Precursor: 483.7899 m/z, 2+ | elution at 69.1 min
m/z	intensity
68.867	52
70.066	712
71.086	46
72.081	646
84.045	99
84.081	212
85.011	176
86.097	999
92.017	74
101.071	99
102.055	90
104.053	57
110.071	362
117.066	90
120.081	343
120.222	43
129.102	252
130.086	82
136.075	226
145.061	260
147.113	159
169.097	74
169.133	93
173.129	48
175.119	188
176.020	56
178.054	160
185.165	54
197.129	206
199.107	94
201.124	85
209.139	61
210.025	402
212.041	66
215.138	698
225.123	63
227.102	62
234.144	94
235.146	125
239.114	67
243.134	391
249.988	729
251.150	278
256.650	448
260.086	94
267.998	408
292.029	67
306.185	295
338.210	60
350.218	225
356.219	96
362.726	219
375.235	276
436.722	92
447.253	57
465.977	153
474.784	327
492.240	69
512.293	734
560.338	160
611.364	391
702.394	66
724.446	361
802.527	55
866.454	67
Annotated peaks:
175.119	y1
375.235	y3
512.293	y4
256.650	y4++
611.364	y5
306.185	y5++
724.446	y6
362.726	y6++
243.134	b2
356.219	b3
225.123	b2-H2O
338.210	b3-H2O
102.055	a1
215.138	a2
474.784	parent-H2O++
173.129	SL-CO internal
201.124	SL internal
350.218	LVH internal
72.081	imm. V
84.045	imm. E-H2O
86.097	imm. L/I
110.071	imm. H
Assignment: EILVHSLR
Posterior probability: 0.99
Alternative assignments: -
PTMs: none
Explained intensity: 51%
Backbone bonds with an ion: 5 of 7
Protein match: Uncharacterized PhzA/B-like protein PA3332 (PA3332, Q9HYR3)
Residues: 5-12
Precursor neutral mass: 965.565 Da
Order not fixed by the main ion series: E1-I2, S6-L7

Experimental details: The sample was obtained from Pseudomonas aeruginosa PAO1. Sample conditions: strain: PAO1; material: cell lysate; medium: iron-starvation medium. The protease here was trypsin. Acquired on Q Exactive.